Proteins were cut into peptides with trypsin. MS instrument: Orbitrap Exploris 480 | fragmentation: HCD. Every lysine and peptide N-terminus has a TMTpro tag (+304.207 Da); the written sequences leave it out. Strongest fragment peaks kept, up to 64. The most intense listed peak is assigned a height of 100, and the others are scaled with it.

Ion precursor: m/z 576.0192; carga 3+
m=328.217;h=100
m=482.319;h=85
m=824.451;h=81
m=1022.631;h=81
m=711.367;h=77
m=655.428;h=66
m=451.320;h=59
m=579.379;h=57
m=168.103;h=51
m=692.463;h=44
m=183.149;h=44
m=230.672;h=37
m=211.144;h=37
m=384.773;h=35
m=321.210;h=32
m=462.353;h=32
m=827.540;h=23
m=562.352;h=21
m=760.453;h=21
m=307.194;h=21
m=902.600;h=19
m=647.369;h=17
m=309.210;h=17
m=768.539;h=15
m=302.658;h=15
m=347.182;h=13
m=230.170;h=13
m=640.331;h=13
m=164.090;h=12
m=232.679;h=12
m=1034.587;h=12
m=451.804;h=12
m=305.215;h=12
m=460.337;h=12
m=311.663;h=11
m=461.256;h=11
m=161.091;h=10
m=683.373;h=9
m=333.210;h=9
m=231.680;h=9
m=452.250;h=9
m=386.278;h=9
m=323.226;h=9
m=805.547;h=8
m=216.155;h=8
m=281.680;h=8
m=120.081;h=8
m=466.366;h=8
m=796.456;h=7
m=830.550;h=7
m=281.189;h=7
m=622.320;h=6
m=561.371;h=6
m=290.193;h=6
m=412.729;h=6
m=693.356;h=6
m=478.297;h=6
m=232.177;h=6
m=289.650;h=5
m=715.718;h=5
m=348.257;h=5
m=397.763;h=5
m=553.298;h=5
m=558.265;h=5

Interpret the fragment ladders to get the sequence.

In neutral form, the 3+ precursor at m/z 576.0192 has a mass of 1725.036 Da.

y ladder as read from the C-terminus, with water plus a proton (19.018) as the base:
y1 451.320: +432.302 = K(+304.21)
y2 579.379: +128.059 = Q
y3 692.463: +113.084 = L/I
y4 805.547: +113.084 = L/I
y5 902.600: +97.053 = P
From the end of the y ladder to the whole peptide (MH+): 823.44 = a stretch that the mass alone does not identify

b series (read from the N-terminus; start 1.007, a proton):
b1 452.250: +451.243 = M(+15.99) with the terminal +304.21
b2 553.298: +101.048 = T
b3 640.331: +87.033 = S
b4 711.367: +71.036 = A
b5 824.451: +113.084 = L/I
b7 1034.587: +210.136 = a gap, perhaps L/I + P
Remainder from the last b ion to MH+ minus water: 673.45 = a stretch that the mass alone does not identify

The peptide in the match is M[Oxidation]TSALPIIQK, at 1725.036 Da by calculation. The steps do not tell L from I, so the letters chosen there are not shown by the ladders.

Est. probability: 99%
Assigned peaks:
- 281.680: y2-NH3(2+)
- 290.193: y2(2+)
- 305.215: cleaved tag
- 451.320: y1
- 451.804: y5(2+)
- 452.250: b1
- 553.298: b2
- 561.371: y2-H2O
- 562.352: y2-NH3
- 579.379: y2
- 622.320: b3-H2O
- 640.331: b3
- 647.369: b4-CH4SO
- 683.373: a4
- 692.463: y3
- 693.356: b4-H2O
- 711.367: b4
- 760.453: b5-CH4SO
- 796.456: a5
- 805.547: y4
- 824.451: b5
- 902.600: y5
- 1034.587: b7